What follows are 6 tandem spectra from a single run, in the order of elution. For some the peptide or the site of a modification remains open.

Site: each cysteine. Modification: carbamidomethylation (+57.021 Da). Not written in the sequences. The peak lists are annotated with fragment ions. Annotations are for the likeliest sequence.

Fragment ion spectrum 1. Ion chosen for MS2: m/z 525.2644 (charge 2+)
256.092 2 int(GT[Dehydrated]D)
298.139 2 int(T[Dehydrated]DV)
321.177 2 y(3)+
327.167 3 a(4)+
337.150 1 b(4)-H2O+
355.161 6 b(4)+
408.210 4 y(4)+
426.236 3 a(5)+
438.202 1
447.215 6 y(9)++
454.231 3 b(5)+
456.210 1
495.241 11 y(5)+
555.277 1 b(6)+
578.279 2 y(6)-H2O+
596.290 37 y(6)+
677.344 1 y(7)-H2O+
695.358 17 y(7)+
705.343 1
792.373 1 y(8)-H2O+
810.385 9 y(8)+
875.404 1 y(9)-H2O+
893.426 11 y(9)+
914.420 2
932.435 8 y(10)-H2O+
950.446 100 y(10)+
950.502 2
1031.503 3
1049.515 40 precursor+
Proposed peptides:
1) VGT[Dehydrated]DVTSSSSK | 0.85
2) other | 0.15

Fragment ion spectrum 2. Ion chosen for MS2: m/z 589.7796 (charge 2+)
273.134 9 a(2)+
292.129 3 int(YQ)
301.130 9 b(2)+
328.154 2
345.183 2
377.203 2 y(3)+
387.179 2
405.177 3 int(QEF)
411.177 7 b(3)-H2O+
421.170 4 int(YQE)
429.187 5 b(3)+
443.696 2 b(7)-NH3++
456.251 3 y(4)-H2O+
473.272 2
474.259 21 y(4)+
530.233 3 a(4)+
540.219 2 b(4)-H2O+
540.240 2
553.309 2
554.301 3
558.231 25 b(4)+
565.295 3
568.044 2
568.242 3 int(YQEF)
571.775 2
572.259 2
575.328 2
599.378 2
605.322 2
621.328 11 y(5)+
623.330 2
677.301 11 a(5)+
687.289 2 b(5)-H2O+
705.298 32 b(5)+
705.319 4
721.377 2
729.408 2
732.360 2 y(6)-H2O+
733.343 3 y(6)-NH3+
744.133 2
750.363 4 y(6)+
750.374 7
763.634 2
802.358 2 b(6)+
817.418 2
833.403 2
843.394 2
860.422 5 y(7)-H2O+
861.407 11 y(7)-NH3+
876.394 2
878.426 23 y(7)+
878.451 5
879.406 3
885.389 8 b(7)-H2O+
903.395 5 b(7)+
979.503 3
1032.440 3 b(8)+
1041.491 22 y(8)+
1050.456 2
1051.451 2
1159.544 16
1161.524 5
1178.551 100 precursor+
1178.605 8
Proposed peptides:
1) HYQEFPTQ[Deamidated]K | 0.99

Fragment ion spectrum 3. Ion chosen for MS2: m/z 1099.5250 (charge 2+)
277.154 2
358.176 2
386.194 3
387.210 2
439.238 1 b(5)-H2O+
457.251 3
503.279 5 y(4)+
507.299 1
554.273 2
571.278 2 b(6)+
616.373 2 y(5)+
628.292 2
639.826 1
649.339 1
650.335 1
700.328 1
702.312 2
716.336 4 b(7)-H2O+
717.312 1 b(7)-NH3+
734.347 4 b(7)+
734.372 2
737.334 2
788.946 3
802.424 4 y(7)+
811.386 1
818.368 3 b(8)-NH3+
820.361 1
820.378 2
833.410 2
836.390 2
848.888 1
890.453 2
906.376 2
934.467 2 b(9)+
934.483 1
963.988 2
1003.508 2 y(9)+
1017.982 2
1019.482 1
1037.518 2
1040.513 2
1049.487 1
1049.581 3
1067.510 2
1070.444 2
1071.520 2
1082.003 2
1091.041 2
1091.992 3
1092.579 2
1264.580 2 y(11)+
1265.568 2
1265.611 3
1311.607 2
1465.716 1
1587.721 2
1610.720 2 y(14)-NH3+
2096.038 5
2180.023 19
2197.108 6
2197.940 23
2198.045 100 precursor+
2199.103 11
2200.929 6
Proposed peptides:
1) GTQVANYTVNM[Oxidation]NSGEINIEK | 0.90

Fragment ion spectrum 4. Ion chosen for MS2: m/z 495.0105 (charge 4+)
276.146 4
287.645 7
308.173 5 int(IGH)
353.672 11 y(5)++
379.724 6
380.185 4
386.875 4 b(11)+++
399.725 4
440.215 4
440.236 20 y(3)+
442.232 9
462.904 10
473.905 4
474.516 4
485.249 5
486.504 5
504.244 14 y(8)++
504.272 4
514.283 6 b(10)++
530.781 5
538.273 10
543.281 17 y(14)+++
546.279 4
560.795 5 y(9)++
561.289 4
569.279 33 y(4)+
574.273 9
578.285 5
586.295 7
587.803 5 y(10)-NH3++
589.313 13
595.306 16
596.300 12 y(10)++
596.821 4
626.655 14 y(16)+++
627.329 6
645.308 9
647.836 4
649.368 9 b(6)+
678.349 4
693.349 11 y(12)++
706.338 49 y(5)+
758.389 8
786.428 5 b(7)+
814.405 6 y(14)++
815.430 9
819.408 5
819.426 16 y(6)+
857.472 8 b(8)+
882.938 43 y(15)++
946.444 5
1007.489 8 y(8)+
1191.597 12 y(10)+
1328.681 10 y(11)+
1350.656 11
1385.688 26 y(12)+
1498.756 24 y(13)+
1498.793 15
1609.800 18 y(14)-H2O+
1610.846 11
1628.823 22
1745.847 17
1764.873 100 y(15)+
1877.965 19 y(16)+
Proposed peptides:
1) VIHEIGHALGMIHEHQR | 0.99

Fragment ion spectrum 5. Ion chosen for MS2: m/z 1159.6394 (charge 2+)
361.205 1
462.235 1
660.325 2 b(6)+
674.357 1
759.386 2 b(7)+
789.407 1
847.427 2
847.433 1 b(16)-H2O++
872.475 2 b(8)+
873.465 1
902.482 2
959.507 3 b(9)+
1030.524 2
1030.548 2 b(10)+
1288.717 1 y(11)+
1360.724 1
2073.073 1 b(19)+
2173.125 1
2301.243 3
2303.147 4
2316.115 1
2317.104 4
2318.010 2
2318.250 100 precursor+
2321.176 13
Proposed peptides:
1) SDTEKVVISAPQ[Deamidated]DIINYVVVK | 0.45
2) SDTEKVVISAPQDIIN[Deamidated]YVVVK | 0.25
3) SDTEKVVISAPQDIINYVVVK isolated at M+1 | 0.10
4) other | 0.20

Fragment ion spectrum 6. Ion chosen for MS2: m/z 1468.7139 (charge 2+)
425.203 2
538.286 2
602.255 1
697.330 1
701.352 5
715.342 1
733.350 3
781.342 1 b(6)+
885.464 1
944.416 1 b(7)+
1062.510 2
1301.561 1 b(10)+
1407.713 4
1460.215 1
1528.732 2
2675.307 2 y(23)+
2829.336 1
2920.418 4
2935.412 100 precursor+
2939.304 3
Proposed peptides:
1) IFQDNYYIEDIIPLN[Deamidated]FSSSNSIVDK isolated at M+1 | 0.10
2) IFQDN[Deamidated]YYIEDIIPLNFSSSNSIVDK isolated at M+1 | 0.10
3) IFQDNYYIEDIIPLN[Deamidated]FSSSN[Deamidated]SIVDK | 0.10
4) other | 0.70

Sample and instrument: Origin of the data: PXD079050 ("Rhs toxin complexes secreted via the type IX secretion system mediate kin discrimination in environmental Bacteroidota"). Species sampled: Chryseobacterium nematophagum. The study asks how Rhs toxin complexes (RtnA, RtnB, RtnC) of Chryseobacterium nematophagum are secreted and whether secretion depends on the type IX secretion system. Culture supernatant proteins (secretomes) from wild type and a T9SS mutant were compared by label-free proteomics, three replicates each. The sample: material: culture supernatant (secreted proteins); genotype: wild type; time: overnight culture; extract: TCA precipitation. Digestion protease: trypsin. Instrument used: timsTOF HT.